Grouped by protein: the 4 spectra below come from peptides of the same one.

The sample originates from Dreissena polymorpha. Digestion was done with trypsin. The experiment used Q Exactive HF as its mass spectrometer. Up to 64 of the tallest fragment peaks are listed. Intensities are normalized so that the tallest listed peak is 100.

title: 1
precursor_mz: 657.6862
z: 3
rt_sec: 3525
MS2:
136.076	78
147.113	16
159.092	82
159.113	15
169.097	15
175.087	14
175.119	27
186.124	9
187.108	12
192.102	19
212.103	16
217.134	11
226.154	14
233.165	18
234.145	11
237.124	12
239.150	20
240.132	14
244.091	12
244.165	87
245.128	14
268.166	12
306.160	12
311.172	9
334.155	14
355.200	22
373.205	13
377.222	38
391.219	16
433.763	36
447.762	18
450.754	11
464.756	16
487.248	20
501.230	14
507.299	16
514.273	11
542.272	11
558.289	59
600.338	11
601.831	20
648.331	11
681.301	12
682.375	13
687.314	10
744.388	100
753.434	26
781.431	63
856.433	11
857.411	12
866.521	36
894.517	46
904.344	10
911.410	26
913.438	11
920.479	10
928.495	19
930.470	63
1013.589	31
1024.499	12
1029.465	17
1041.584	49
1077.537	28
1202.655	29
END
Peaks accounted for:
147.113  y1
244.165  y2
373.205  y3
187.108  y3(2+)
487.248  y4
558.289  y5
744.388  y7
930.470  y8
1077.537  y9
514.273  b4
781.431  b7
391.219  b7(2+)
894.517  b8
447.762  b8(2+)
1041.584  b9
226.154  y2-H2O
355.200  y3-H2O
913.438  y8-NH3
753.434  a7
866.521  a8
1013.589  a9
169.097  int PA
244.091  int NE
268.166  int PAV
306.160  int FW-CO
334.155  int FW
159.092  imm W
Match: DKNRPAVIFWSVANEPK (confidence 99%)

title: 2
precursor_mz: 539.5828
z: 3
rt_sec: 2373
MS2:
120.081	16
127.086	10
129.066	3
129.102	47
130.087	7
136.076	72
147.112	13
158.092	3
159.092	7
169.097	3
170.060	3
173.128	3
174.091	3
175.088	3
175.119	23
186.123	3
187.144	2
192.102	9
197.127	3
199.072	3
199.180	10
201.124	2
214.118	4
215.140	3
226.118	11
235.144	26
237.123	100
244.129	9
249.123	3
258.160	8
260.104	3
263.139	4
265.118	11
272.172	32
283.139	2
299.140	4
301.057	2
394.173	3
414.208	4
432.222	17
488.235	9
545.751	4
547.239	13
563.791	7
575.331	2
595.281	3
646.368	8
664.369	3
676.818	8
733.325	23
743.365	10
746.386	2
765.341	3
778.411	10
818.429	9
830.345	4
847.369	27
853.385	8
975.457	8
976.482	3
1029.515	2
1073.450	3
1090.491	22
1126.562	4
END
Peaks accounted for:
175.119  y1
432.222  y3
733.325  y5
847.369  y6
975.457  y7
488.235  y7(2+)
1090.491  y8
545.751  y8(2+)
595.281  y9(2+)
676.818  y10(2+)
265.118  b2
158.092  y1-NH3
414.208  y3-H2O
830.345  y6-NH3
237.123  a2
235.144  int YV-CO
244.129  int DK
263.139  int YV
136.076  imm Y
159.092  imm W
Match: TYYVDKNWDQER (confidence 99%)

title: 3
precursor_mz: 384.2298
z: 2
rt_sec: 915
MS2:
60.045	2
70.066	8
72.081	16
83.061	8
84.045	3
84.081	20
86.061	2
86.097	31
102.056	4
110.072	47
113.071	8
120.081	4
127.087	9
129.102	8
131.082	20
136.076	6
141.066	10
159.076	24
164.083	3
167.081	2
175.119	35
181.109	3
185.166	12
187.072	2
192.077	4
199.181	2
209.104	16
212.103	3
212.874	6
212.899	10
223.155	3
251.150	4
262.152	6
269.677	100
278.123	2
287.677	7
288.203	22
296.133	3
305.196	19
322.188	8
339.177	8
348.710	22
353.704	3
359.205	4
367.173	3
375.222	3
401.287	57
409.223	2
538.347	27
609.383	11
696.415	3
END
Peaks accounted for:
175.119  y1
288.203  y2
401.287  y3
538.347  y4
269.677  y4(2+)
609.383  y5
305.196  y5(2+)
696.415  y6
348.710  y6(2+)
159.076  b2
367.173  b4
141.066  b2-H2O
212.103  b3-H2O
131.082  a2
339.177  a4
375.222  parent-H2O(2+)
181.109  int AH-CO
209.104  int AH
223.155  int HL-CO
251.150  int HL
322.188  int AHL
409.223  int SAHL
60.045  imm S
86.097  imm L/I
110.072  imm H
Match: ASAHLIR (confidence 99%)

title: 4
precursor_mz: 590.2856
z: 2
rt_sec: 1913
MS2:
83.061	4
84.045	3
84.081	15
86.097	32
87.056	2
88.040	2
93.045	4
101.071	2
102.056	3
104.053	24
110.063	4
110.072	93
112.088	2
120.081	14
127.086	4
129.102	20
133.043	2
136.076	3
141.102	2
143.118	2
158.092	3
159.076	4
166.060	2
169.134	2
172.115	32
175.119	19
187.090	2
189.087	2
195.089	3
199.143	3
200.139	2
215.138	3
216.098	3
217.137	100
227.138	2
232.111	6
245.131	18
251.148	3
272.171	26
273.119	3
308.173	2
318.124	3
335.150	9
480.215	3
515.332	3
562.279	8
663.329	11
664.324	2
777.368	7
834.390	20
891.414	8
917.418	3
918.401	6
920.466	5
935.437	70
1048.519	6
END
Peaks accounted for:
175.119  y1
335.150  y2
562.279  y4
663.329  y5
777.368  y6
834.390  y7
935.437  y8
1048.519  y9
245.131  b2
158.092  y1-NH3
318.124  y2-NH3
917.418  y8-H2O
217.137  a2
159.076  int TG
215.138  int IT
216.098  int NT
273.119  int TGN
86.097  imm L/I
87.056  imm N
104.053  imm M
112.088  imm R-NH3
133.043  imm C(cam)
Match: MITGNTNIC(cam)R (confidence 99%)

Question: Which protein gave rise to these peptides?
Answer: Beta-glucuronidase (DPMN_007002, A0A9D4MWH5).

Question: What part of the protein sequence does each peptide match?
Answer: TYYVDKNWDQER (109-120), DKNRPAVIFWSVANEPK (437-453), ASAHLIR (617-623), MITGNTNICR (629-638).

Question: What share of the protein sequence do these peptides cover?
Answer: They account for 46 of the protein's 639 residues (7%).